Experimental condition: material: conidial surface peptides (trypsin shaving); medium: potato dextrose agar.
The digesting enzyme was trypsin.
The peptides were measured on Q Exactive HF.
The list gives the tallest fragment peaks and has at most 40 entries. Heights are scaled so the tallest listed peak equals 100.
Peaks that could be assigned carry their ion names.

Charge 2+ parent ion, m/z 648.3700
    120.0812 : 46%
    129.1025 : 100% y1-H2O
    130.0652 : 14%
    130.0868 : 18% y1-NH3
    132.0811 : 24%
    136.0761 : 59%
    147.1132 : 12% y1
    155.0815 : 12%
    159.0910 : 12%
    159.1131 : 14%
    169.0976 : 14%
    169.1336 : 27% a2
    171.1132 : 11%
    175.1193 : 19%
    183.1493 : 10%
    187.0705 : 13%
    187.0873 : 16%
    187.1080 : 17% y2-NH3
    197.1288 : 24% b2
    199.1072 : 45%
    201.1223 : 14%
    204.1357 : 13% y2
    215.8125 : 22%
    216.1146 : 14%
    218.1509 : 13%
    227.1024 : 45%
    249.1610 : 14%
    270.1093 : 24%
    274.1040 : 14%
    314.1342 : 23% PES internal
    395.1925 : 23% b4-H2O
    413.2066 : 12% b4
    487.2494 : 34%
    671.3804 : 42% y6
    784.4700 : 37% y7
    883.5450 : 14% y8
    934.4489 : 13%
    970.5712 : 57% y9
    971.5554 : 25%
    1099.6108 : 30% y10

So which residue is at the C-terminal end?
K, lysine.

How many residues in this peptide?
Residue count: 12.

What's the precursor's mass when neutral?
It comes to 1294.725 Da, via (m/z − 1.00728) × 2.

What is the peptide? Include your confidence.
  VPESVLPRVDGK, near certain